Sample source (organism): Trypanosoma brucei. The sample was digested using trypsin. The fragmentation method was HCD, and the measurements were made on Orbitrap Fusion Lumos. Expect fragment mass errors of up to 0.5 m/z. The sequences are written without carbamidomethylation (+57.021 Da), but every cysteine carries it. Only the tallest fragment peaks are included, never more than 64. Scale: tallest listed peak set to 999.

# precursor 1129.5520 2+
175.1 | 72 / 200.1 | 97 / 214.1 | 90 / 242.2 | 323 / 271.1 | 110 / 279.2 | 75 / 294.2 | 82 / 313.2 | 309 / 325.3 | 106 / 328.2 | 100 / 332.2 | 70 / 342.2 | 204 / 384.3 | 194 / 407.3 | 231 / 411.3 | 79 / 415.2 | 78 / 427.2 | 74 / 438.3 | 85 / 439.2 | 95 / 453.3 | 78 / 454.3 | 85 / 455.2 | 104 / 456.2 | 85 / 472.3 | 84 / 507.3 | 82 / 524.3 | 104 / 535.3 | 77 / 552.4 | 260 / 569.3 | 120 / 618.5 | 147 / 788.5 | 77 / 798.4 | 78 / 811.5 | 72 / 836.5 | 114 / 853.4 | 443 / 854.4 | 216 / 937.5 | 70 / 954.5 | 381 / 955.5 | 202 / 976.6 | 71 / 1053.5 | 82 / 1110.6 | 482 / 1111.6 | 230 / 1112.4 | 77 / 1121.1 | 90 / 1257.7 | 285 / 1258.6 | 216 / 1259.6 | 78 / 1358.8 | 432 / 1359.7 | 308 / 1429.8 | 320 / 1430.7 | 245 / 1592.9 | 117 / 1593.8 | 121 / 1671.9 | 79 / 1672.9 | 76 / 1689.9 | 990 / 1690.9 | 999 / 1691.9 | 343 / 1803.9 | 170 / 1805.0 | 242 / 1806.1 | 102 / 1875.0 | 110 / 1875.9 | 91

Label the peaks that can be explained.
175.1: y1 +R, 407.3: y3 +MT, 853.4: y7, 954.5: y8 +T, 1053.5: y9 +V, 1110.6: y10 +G, 1257.7: y11 +F, 1358.8: y12 +T, 1429.8: y13 +A, 1592.9: y14 +Y, 1689.9: y15 +P, 1803.9: y16 +N, 1875.0: y17 +A, 242.2: b2 +IQ, 313.2: b3 +A, 384.3: b4 +A, 455.2: b5 +A, 569.3: b6 +N, 937.5: y8-NH3, 1671.9: y15-H2O, 438.3: b5-NH3, 552.4: b6-NH3, 811.5: b8-H2O, 214.1: a2, 836.5: y7-NH3 or y15-H2O++, 854.4: y7 isotope, 955.5: y8 isotope, 1111.6: y10 isotope, 1258.6: y11 isotope, 1359.7: y12 isotope, 1430.7: y13 isotope, 1593.8: y14 isotope, 1690.9: y15 isotope, 1875.9: y17 isotope

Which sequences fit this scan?
IQAAANPYATFGVTPFSDMTR [0.99]

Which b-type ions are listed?
b2, b3, b4, b5 and b6.

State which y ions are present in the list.
y1, y3, y7, y8, y9, y10, y11, y12, y13, y14, y15, y16 and y17.

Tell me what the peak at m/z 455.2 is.
The signal at m/z 455.2 corresponds to b5, namely the first 5 residues (IQAAA), charge 1+.

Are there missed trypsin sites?
No.